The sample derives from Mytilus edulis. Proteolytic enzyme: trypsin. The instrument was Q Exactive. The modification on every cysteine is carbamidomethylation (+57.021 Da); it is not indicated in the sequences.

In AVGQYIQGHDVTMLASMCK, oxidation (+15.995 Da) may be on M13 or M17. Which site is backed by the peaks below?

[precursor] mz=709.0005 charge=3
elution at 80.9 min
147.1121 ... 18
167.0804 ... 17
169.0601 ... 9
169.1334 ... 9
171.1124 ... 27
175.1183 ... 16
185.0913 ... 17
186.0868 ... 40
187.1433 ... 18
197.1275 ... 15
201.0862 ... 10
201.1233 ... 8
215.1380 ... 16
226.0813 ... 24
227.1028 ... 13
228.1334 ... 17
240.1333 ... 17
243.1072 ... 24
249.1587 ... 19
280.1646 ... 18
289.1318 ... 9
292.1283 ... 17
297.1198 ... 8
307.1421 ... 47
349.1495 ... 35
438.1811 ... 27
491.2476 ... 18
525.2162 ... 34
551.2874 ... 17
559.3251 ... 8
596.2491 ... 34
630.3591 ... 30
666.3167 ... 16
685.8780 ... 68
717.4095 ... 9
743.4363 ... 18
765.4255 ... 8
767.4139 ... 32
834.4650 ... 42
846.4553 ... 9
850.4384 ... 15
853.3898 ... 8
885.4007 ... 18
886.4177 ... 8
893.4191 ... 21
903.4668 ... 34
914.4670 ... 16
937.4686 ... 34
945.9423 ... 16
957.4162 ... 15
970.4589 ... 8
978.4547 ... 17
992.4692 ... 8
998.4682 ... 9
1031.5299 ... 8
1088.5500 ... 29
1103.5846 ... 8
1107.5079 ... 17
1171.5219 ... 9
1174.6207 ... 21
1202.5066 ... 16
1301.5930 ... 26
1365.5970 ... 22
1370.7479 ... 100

Placement on M13 fits y3 at 438.1811, y4 at 525.2162 and y5 at 596.2491; placement on M17 does not. AVGQYIQGHDVTM(+15.99)LASMCK, with M13 as the site.

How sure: 0.99
Fragment annotation: y1 (147.1121) | b2 (171.1124) | b3 (228.1334) | y2-18 (289.1318) | y2 (307.1421) | int GQY (349.1495) | y3 (438.1811) | y4 (525.2162) | y5 (596.2491) | y15(2+) (885.4007) | y8-64 (893.4191) | y8 (957.4162) | y10-64 (1107.5079) | y10 (1171.5219) | y12-64 (1301.5930) | y12 (1365.5970)